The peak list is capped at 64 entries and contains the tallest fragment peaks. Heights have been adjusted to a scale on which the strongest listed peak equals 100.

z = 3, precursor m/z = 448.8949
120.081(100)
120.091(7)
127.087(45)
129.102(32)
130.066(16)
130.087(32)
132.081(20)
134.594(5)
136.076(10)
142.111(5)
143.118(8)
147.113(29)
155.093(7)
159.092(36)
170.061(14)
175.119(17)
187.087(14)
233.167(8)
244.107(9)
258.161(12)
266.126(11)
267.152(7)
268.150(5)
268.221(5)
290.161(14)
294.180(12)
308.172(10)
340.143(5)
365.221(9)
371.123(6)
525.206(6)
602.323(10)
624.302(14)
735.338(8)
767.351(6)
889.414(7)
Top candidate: VWGIHQGSDAFK, 90%
Modifications: none
Molecular formula: C62H89N17O17
Mass error: +0.5 ppm
Share of listed intensity explained: 57%
Cleavages seen: 5 of 11
Protein match: Iron-containing alcohol dehydrogenase (PMI0025, B4F2Z3)
Species: Proteus mirabilis
Fragment matches: 120.081 (imm F), 129.102 (y1-H2O), 130.087 (y1-NH3), 147.113 (y1), 159.092 (imm W), 244.107 (internal-WG), 258.161 (a2), 266.126 (internal-HQ), 294.180 (y2), 308.172 (internal-GIH), 365.221 (y3), 624.302 (y6), 735.338 (y7-NH3), 889.414 (y8)

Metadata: The study covers Candida albicans and Proteus mirabilis HI4320. Sample details: strain: HI4320; medium: KBM cell culture medium; treatment: none (unconditioned medium); time: 5 h. For digestion, trypsin was used. Run on Q Exactive HF.